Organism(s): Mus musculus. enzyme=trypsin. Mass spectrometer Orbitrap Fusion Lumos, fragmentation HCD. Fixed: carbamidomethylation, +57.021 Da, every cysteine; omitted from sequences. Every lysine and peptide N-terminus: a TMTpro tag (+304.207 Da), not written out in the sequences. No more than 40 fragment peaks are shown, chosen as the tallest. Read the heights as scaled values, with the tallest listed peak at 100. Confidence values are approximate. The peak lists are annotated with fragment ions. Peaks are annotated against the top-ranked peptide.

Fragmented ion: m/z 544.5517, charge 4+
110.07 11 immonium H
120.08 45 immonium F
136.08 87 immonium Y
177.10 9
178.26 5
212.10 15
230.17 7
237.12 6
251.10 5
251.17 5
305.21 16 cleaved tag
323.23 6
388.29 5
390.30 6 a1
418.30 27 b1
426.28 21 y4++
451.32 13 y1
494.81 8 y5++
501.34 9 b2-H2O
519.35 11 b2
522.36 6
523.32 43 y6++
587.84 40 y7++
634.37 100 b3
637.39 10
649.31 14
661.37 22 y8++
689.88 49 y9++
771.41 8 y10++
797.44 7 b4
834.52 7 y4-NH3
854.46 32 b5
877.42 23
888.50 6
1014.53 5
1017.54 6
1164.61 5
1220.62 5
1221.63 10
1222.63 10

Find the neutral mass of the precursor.
2174.178 Da [(m/z − 1.00728) × 4].

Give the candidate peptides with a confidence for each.
LTDYGFEGHPFRK
ID confidence: 0.99

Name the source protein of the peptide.
NADH dehydrogenase [ubiquinone] iron-sulfur protein 3, mitochondrial (Ndufs3, Q9DCT2), residues 187 to 199.

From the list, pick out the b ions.
b1, b2, b3, b4 and b5.